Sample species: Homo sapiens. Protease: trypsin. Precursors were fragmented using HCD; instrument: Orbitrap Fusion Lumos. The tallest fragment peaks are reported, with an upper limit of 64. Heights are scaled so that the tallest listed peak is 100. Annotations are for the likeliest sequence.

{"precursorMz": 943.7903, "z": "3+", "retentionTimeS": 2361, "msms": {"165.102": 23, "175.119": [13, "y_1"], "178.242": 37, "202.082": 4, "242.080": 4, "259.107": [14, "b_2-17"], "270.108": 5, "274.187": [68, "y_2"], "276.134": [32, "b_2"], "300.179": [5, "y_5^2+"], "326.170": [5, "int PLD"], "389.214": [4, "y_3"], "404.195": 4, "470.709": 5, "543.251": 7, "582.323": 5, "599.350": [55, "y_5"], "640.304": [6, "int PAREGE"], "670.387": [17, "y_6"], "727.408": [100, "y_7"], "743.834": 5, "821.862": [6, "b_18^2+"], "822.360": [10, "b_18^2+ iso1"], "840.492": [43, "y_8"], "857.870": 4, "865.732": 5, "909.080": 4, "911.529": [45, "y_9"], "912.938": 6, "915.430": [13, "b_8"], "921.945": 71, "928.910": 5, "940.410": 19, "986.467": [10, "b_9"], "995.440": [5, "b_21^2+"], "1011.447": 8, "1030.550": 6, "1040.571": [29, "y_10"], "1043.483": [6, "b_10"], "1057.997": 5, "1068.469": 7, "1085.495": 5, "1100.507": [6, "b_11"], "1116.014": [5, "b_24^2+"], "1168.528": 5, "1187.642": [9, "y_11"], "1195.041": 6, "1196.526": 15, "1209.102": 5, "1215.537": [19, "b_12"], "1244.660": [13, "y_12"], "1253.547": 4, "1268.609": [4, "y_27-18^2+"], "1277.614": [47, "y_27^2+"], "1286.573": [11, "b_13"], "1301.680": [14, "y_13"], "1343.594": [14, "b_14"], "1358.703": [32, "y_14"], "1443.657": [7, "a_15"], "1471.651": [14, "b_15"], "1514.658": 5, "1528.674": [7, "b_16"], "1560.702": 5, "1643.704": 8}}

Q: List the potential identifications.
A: FQPAREGEAGGDAGQGGGFEALGAPLDVR
Conf.: very strong, 99%
Competing matches: none found

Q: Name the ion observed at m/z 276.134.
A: That's b_2 at m/z 276.134, in other words the first 2 residues (FQ), charge 1+.